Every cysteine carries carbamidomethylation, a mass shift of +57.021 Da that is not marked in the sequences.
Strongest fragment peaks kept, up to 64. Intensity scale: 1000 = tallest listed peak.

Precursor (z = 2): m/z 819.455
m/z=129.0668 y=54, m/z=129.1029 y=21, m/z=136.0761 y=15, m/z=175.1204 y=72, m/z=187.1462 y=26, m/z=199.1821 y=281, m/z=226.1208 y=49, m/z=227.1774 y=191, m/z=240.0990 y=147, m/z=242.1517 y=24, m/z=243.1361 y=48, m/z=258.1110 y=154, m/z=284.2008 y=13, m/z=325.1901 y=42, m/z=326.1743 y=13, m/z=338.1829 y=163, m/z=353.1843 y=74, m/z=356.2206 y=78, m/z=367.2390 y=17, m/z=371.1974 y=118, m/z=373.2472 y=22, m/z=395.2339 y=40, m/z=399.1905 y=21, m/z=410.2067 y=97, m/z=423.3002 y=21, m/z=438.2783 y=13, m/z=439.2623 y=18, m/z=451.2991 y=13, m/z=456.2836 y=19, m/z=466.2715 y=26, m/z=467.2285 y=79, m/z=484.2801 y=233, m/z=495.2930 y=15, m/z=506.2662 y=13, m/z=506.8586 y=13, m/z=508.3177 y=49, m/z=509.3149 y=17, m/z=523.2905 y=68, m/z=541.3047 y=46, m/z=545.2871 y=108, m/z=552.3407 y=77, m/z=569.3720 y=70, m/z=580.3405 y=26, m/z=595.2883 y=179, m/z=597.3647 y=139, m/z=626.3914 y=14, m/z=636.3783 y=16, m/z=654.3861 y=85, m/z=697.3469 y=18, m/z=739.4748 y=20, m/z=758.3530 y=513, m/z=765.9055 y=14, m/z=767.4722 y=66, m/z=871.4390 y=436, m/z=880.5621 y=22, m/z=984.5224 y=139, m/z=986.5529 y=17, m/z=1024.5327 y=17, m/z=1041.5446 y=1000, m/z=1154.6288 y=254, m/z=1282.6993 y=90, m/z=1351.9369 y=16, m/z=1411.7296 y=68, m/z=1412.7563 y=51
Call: LIEQIGLLYQEYR
Chance of being right: 0.99
Mods: none | Monoisotopic mass: 1636.8825 Da | Share of listed intensity explained: 83% | Protein match: Ephexin-1 (NGEF, Q8N5V2) | Position in protein: 171-183 | Organism: Homo sapiens | Observed mass: 1636.895 Da | Order taken from the database: none
Peak assignments:
m/z=129.0668 y=54 id=?, m/z=129.1029 y=21 id=?, m/z=136.0761 y=15 id=Y immonium, m/z=175.1204 y=72 id=y1, m/z=187.1462 y=26 id=?, m/z=199.1821 y=281 id=a2, m/z=226.1208 y=49 id=?, m/z=227.1774 y=191 id=b2, m/z=240.0990 y=147 id=EQ-H2O internal, m/z=242.1517 y=24 id=QI internal, m/z=243.1361 y=48 id=IE internal, m/z=258.1110 y=154 id=EQ internal, m/z=284.2008 y=13 id=IGL internal, m/z=325.1901 y=42 id=?, m/z=326.1743 y=13 id=?, m/z=338.1829 y=163 id=y2, m/z=353.1843 y=74 id=IEQ-H2O internal, m/z=356.2206 y=78 id=b3, m/z=367.2390 y=17 id=?, m/z=371.1974 y=118 id=IEQ internal, m/z=373.2472 y=22 id=?, m/z=395.2339 y=40 id=?, m/z=399.1905 y=21 id=?, m/z=410.2067 y=97 id=?, m/z=423.3002 y=21 id=?, m/z=438.2783 y=13 id=?, m/z=439.2623 y=18 id=?, m/z=451.2991 y=13 id=?, m/z=456.2836 y=19 id=a4, m/z=466.2715 y=26 id=b4-H2O, m/z=467.2285 y=79 id=y3, m/z=484.2801 y=233 id=b4, m/z=495.2930 y=15 id=?, m/z=506.2662 y=13 id=?, m/z=506.8586 y=13 id=?, m/z=508.3177 y=49 id=?, m/z=509.3149 y=17 id=?, m/z=523.2905 y=68 id=?, m/z=541.3047 y=46 id=?, m/z=545.2871 y=108 id=?, m/z=552.3407 y=77 id=?, m/z=569.3720 y=70 id=a5, m/z=580.3405 y=26 id=b5-NH3, m/z=595.2883 y=179 id=y4, m/z=597.3647 y=139 id=b5, m/z=626.3914 y=14 id=a6, m/z=636.3783 y=16 id=b6-H2O, m/z=654.3861 y=85 id=b6, m/z=697.3469 y=18 id=?, m/z=739.4748 y=20 id=a7, m/z=758.3530 y=513 id=y5, m/z=765.9055 y=14 id=?, m/z=767.4722 y=66 id=b7, m/z=871.4390 y=436 id=y6, m/z=880.5621 y=22 id=b8, m/z=984.5224 y=139 id=y7, m/z=986.5529 y=17 id=?, m/z=1024.5327 y=17 id=?, m/z=1041.5446 y=1000 id=y8, m/z=1154.6288 y=254 id=y9, m/z=1282.6993 y=90 id=y10, m/z=1351.9369 y=16 id=?, m/z=1411.7296 y=68 id=y11, m/z=1412.7563 y=51 id=?

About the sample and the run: The sample is from Homo sapiens. Fragmentation technique: HCD.